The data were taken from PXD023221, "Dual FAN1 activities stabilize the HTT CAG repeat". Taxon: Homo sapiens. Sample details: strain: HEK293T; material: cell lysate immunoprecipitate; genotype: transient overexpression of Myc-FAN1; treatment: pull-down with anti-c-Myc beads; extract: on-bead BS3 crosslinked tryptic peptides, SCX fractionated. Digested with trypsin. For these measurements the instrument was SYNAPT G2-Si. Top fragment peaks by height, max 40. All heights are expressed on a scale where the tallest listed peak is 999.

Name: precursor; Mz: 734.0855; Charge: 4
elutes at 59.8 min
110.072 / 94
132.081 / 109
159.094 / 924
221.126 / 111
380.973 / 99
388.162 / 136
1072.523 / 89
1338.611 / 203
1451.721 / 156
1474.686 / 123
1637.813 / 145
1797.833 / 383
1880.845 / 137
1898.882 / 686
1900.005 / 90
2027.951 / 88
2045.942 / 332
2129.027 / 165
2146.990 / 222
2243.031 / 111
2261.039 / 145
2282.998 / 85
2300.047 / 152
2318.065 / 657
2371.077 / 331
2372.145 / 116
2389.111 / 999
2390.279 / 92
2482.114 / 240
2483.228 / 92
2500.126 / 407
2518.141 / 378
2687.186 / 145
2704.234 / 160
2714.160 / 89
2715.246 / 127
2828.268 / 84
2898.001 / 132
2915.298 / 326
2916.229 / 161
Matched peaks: 1072.52 y9, 1338.61 y11, 1451.72 y12, 1637.81 y14, 2261.04 y20, 2389.11 y21, 2283.00 b20, 2243.03 y20-H2O, 2371.08 y21-H2O, 2500.13 y22-NH3, 110.07 immonium H, 159.09 immonium W
Peptide: ETWQQGNTFTCSVLHEGLHNHHTEK, probability 0.40; none of these, probability 0.60
Observed mass: 2932.313 Da